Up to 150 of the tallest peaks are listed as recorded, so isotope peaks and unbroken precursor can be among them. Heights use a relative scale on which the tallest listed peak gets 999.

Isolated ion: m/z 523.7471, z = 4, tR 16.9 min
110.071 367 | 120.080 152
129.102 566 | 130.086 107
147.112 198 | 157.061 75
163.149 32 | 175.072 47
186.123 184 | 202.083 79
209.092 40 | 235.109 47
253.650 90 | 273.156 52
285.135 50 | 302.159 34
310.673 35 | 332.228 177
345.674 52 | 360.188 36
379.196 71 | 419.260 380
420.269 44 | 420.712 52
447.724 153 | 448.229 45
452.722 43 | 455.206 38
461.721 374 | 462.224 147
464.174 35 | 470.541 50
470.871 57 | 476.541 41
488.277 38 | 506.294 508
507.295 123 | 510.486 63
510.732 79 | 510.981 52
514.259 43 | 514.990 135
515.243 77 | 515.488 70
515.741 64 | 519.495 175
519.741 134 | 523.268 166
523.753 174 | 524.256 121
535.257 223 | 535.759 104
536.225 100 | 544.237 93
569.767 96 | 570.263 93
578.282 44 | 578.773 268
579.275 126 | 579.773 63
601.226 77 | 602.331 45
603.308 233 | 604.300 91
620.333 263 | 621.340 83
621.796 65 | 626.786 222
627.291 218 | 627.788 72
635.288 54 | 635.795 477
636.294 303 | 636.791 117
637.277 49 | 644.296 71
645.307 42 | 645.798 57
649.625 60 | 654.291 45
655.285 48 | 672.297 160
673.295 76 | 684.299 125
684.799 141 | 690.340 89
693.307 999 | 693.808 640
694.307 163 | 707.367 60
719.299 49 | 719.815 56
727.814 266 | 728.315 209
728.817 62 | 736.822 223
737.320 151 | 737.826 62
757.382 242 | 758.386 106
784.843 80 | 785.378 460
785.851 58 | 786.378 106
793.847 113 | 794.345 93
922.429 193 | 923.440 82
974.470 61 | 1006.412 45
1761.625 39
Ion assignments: y1 (147.112) | y3 (332.228) | y4 (419.260) | y5 (506.294) | y5^2 (253.650) | y6 (620.333) | y6^2 (310.673) | y7 (707.367) | y12^2 (654.291) | b4 (544.237) | b5 (672.297) | b6 (785.378) | b7 (922.429) | b7^2 (461.721) | b8^2 (535.257) | b9^2 (578.773) | b10^2 (635.795) | b11^2 (693.307) | b12^2 (736.822) | b13^2 (793.847) | y1-18 (129.102) | y1-17 (130.086) | y5-18 (488.277) | y6-18 (602.331) | y6-17 (603.308) | y6-17^2 (302.159) | y7-17 (690.340) | y7-17^2 (345.674) | y12-17^2 (645.798) | b7-18^2 (452.722) | b9-18^2 (569.767) | b10-18^2 (626.786) | b11-18^2 (684.299) | b11-17^2 (684.799) | b12-18^2 (727.814) | b13-18^2 (784.843) | a5 (644.296) | a6 (757.382) | precursor-17^4 (519.495) | int(SS-18) (157.061) | int(SS) (175.072) | int(GK) (186.123) | int(SN) (202.083) | int(FS) (235.109) | int(SGK) (273.156) | int(HF) (285.135) | int(SSGK) (360.188) | int(FSND) (464.174) | imm(H) (110.071) | imm(F) (120.080) | b7^2 iso1 (462.224) | y5 iso1 (507.295) | b8^2 iso1 (535.759) | b9^2 iso1 (579.275) | b9^2 iso2 (579.773) | y6 iso1 (621.340) | b10-18^2 iso1 (627.291) | b10-18^2 iso2 (627.788) | b10^2 iso1 (636.294) | b10^2 iso2 (636.791) | b5 iso1 (673.295) | b11^2 iso1 (693.808) | b11^2 iso2 (694.307) | b12-18^2 iso1 (728.315) | b12-18^2 iso2 (728.817) | b12^2 iso1 (737.320) | b12^2 iso2 (737.826) | a6 iso1 (758.386) | b6 iso1 (786.378) | b13^2 iso1 (794.345) | b7 iso1 (923.440)
Sequence: EREEQIHFSNDSNSSGKK 0.99
Mods: none | Formula: C85H134N28O34 | Mass error: -1.2 ppm | Explained intensity: 81% | Bond coverage: 13 of 17 | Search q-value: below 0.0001 | Neutral mass: 2090.959 Da | Order not shown by the fragments: E1-E4, G16-K17

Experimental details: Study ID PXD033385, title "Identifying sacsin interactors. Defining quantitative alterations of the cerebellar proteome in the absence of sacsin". Species listed for the study: Homo sapiens and Mus musculus. The sample: strain: C57BL/6; material: cerebellum; genotype: Sacs knockout; extract: whole tissue lysate (8 M urea); method: Orbitrap Exploris 480. Proteins were digested with trypsin. Ion dissociation was performed by HCD.